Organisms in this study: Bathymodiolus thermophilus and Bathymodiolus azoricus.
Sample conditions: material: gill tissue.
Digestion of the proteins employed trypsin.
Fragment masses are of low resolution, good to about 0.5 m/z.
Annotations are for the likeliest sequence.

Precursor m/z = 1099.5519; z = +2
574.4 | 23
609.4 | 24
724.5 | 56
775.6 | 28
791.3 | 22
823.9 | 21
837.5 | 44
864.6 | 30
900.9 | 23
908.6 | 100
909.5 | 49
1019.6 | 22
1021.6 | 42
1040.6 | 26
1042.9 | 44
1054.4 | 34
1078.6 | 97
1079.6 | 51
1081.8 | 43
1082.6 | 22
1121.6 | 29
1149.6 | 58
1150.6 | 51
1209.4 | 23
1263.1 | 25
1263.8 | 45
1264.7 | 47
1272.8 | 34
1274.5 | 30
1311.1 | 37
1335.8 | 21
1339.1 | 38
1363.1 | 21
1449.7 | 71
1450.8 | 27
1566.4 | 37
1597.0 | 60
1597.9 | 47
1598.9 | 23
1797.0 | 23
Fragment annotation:
a7 574.4
y5 609.4
y6 724.5
y7 837.5
b9 864.6
y8 908.6
y8 iso1 909.5
y9 1021.6
y10 1078.6
y10 iso1 1079.6
y11 1149.6
y11 iso1 1150.6
y12 1263.8
y14 1449.7
y14 iso1 1450.8
y15 1597.0
y15 iso1 1597.9
y17 1797.0
Ranking:
1. GVSASSIFDANAGIALDDTFVK	confident
Mods: none
Precursor error: -0.5 ppm
Cleavages seen: 12 of 21
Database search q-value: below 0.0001
Order not shown by the fragments: G1-S5, S6-I7, D18-K22